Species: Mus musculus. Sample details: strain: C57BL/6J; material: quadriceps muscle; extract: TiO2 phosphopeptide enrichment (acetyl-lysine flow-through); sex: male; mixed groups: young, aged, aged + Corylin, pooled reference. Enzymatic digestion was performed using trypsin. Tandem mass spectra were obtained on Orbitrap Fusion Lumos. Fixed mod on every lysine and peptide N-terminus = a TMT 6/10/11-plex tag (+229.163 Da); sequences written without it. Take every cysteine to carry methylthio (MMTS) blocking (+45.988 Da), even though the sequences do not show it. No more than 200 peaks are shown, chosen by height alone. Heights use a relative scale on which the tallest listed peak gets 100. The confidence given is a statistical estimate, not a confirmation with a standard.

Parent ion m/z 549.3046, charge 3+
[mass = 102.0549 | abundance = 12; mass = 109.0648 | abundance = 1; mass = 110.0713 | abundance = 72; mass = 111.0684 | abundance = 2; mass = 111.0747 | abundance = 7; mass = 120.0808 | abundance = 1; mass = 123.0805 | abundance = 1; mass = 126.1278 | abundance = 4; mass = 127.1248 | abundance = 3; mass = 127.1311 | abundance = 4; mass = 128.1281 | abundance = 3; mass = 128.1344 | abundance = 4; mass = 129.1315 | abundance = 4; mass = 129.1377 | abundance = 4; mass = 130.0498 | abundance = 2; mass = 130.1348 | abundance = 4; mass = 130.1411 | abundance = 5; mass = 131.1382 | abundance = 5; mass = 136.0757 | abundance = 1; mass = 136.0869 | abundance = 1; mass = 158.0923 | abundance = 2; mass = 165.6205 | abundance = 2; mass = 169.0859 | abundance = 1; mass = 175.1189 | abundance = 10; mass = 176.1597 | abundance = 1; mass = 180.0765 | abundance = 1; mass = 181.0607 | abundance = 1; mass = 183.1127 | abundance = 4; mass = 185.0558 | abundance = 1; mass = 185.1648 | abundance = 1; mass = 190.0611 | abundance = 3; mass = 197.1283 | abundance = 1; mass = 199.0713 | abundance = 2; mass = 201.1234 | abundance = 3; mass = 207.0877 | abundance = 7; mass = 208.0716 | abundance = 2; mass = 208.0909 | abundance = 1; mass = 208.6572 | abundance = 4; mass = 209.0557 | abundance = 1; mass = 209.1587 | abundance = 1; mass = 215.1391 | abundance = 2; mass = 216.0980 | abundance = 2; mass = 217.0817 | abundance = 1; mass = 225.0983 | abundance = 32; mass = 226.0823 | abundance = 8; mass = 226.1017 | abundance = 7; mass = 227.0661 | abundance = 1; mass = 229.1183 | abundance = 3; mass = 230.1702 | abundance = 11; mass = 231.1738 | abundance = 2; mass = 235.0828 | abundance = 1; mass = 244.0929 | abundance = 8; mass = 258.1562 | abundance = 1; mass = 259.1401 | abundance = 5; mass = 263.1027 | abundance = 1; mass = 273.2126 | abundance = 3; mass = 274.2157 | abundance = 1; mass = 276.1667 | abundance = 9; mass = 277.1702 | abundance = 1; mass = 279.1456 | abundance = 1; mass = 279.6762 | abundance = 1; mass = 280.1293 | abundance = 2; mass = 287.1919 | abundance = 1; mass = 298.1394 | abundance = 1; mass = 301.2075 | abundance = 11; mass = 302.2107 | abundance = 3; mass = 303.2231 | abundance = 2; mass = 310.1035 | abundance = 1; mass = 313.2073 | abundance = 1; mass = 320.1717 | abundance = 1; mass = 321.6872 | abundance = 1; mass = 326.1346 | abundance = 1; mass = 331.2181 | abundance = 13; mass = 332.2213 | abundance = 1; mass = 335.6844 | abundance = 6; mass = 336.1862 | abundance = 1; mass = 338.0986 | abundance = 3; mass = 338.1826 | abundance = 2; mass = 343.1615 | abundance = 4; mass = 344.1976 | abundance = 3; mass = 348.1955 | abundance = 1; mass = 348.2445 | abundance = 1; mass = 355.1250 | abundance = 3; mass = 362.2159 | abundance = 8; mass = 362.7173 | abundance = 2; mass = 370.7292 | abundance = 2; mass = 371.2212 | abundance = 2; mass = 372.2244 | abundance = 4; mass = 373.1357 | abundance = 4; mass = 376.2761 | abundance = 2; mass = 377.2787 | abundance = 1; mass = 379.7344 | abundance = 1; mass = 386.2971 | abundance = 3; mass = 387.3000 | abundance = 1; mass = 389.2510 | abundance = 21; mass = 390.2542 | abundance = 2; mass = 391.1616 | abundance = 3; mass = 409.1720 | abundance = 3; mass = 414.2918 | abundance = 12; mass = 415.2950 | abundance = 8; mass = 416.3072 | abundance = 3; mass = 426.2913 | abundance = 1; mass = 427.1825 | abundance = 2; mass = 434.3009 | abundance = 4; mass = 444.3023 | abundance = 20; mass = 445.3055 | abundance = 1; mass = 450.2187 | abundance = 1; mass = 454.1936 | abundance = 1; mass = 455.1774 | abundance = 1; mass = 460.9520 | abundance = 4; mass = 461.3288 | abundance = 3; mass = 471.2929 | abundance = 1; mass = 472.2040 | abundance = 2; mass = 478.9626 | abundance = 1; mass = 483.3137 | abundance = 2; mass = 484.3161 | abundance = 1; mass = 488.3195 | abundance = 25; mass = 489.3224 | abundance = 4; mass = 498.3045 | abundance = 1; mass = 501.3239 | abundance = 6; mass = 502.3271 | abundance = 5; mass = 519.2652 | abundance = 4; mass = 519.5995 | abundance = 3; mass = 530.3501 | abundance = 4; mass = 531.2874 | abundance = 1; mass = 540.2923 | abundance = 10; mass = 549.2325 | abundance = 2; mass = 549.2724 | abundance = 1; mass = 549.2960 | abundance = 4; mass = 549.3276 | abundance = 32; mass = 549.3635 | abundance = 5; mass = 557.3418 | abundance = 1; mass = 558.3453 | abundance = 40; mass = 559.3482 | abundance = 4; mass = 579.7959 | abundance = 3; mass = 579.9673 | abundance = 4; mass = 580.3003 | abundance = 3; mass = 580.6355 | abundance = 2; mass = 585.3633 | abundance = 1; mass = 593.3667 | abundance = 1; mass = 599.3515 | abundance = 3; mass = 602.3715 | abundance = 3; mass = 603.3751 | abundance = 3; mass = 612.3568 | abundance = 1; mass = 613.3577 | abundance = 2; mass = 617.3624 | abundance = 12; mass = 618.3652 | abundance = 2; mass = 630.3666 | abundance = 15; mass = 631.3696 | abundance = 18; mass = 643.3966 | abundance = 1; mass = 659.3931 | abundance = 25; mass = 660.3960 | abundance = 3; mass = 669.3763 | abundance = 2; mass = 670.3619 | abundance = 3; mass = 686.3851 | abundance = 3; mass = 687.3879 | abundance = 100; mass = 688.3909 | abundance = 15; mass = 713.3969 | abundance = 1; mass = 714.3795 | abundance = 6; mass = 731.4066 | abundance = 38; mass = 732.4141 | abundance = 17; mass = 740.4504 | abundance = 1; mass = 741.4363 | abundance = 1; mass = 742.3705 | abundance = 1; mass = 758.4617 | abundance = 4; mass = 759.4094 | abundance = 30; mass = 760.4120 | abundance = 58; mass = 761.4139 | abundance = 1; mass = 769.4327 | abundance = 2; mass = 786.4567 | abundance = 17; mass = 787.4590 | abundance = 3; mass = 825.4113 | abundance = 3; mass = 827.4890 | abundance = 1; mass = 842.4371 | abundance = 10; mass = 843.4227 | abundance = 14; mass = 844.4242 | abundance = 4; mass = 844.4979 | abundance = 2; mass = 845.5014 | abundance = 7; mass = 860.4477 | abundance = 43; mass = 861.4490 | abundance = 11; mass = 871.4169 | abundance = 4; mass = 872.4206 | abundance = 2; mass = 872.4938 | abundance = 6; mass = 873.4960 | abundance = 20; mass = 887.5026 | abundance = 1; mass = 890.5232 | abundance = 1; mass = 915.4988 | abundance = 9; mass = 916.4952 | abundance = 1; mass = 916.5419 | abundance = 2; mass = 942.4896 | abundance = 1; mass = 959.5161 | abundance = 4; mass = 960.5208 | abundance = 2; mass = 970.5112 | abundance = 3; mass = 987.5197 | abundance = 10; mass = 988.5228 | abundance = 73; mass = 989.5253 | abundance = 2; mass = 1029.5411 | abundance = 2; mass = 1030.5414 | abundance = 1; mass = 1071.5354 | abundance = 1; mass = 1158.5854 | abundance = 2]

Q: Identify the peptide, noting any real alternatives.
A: {"TINEVENQ(deam)VLTR": "99%"}

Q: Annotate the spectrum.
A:
  175.1189 y1
  276.1667 y2
  389.2510 y3
  488.3195 y4
  617.3624 y5
  731.4066 y6
  860.4477 y7
  959.5161 y8
  331.2181 b1
  444.3023 b2
  558.3453 b3
  687.3879 b4
  786.4567 b5
  915.4988 b6
  1029.5411 b7
  1158.5854 b8
  158.0923 y1-NH3
  258.1562 y2-H2O
  259.1401 y2-NH3
  372.2244 y3-NH3
  471.2929 y4-NH3
  599.3515 y5-H2O
  713.3969 y6-H2O
  714.3795 y6-NH3
  842.4371 y7-H2O
  843.4227 y7-NH3
  942.4896 y8-NH3
  1071.5354 y9-NH3
  426.2913 b2-H2O
  669.3763 b4-H2O
  670.3619 b4-NH3
  769.4327 b5-NH3
  303.2231 a1
  416.3072 a2
  530.3501 a3
  659.3931 a4
  758.4617 a5
  887.5026 a6
  197.1283 int LT-H2O
  201.1234 int EV-CO
  215.1391 int LT
  216.0980 int NE-CO
  226.0823 int NE-H2O
  229.1183 int EV
  244.0929 int NE
  343.1615 int NEV
  355.1250 int ENQ(deam)-H2O
  373.1357 int ENQ(deam)
  472.2040 int NEVE
  102.0549 imm E
  230.1702 cleaved tag
  126.1278 tag reporter
  127.1248 tag reporter
  127.1311 tag reporter
  128.1281 tag reporter
  128.1344 tag reporter
  129.1315 tag reporter
  129.1377 tag reporter
  130.1348 tag reporter
  130.1411 tag reporter
  131.1382 tag reporter
  231.1738 cleaved tag isotope
  277.1702 y2 isotope
  332.2213 b1 isotope
  390.2542 y3 isotope
  445.3055 b2 isotope
  489.3224 y4 isotope
  559.3482 b3 isotope
  618.3652 y5 isotope
  660.3960 a4 isotope
  688.3909 b4 isotope
  732.4141 y6 isotope
  787.4590 b5 isotope
  844.4242 y7-NH3 isotope
  861.4490 y7 isotope
  916.4952 b6 isotope
  960.5208 y8 isotope
  1030.5414 b7 isotope

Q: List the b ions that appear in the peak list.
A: b1, b2, b3, b4, b5, b6, b7 and b8.